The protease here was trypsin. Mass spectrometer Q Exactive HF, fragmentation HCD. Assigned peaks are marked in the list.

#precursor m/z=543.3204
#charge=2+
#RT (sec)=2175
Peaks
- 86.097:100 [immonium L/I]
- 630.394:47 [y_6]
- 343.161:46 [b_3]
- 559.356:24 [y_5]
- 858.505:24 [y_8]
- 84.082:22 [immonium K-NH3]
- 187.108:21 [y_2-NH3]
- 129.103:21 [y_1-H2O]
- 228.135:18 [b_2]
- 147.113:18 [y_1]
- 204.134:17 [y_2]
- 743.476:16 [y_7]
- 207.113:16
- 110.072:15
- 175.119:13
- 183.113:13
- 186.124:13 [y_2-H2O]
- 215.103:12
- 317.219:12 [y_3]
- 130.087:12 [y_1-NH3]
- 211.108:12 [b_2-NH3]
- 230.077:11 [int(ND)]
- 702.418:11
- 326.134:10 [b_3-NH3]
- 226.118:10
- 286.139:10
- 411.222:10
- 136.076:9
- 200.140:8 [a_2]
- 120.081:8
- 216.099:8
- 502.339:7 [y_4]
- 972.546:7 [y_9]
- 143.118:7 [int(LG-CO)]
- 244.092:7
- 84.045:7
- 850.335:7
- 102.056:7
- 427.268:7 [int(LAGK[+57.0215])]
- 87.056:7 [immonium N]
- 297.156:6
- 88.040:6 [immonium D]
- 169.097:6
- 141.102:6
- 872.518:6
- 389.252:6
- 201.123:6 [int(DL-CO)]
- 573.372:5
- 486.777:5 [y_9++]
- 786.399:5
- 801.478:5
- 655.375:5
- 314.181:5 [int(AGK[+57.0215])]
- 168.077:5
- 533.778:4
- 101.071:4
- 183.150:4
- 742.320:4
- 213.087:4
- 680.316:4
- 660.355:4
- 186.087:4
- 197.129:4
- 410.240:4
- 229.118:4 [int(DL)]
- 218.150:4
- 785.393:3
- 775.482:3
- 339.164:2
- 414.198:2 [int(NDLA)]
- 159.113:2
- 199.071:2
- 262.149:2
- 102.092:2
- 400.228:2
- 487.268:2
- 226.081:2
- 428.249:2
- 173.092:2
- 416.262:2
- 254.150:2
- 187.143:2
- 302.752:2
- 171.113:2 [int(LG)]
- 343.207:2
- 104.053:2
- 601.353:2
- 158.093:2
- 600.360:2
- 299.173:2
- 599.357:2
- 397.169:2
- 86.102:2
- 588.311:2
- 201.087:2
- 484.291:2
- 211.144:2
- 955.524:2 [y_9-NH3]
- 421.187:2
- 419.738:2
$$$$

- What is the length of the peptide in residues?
  10 residues long.

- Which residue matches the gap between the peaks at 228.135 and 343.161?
  Observed 115.026, residue mass 115.027, matched to aspartate (D).

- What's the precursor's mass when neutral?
  Using (m/z − 1.00728) × 2, the mass is 1084.626 Da.

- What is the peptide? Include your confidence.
  LNDLAGK[+57.0215]LGK (0.90)